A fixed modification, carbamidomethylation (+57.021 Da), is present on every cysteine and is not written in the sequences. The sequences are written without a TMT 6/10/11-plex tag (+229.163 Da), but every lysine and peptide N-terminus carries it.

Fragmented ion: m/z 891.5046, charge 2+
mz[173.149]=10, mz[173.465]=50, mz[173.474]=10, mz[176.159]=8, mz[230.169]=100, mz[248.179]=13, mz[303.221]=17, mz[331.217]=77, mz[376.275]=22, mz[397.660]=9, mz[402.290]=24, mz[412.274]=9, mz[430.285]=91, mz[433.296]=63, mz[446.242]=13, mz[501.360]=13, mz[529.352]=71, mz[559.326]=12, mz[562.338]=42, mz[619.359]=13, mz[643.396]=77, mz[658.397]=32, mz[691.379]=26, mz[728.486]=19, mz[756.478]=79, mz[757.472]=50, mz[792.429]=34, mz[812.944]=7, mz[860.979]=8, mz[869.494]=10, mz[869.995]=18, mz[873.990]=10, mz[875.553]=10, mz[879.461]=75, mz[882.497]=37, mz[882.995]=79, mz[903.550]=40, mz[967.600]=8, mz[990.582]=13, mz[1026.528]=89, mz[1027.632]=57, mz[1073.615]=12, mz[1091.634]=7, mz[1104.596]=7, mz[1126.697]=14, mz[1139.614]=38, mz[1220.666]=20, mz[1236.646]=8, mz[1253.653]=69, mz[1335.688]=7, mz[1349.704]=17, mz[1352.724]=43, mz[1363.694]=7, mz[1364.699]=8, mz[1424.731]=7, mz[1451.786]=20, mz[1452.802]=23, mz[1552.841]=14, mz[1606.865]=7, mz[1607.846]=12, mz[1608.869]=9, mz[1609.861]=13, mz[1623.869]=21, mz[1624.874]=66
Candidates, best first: {"TVVNLFSTEEGK": "99%"}
Modifications: only the fixed ones | Chemical formula: C74[13C]8H134N16[15N]2O25 | Mass error: -1.7 ppm | Share of listed intensity explained: 71% | Bonds covered: 11 of 11 | Protein match: Putative ubiquitin binding protein (CTHT_0004050, G0RZS8) | Observed mass: 1780.995 Da | Order not shown by the fragments: none
Peak labels:
- intact tag, 230.169
- a1, 303.221
- b1, 331.217
- y1, 376.275
- a2, 402.290
- b2-H2O, 412.274
- b2, 430.285
- y2, 433.296
- a3, 501.360
- b3, 529.352
- y3, 562.338
- b4, 643.396
- y4, 691.379
- a5, 728.486
- b5, 756.478
- y5, 792.429
- a6, 875.553
- y6, 879.461
- precursor-H2O++, 882.497
- precursor-NH3++, 882.995
- b6, 903.550
- b7, 990.582
- y7, 1026.528
- b8-H2O, 1073.615
- b8, 1091.634
- y8, 1139.614
- b9, 1220.666
- y9, 1253.653
- y10-NH3, 1335.688
- b10, 1349.704
- y10, 1352.724
- y11, 1451.786

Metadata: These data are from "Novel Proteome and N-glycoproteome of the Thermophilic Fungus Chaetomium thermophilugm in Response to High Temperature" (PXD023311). Derived from Thermochaetoides thermophila. The sample: strain: CGMCC 3.17990; material: mycelium; medium: CCM medium; time: 3 days growth; temperature: 30, 50 and 55 °C mixed in one TMT set; fraction: 6. The proteins underwent trypsin digestion. Note that the data were acquired on Q Exactive Plus with HCD fragmentation.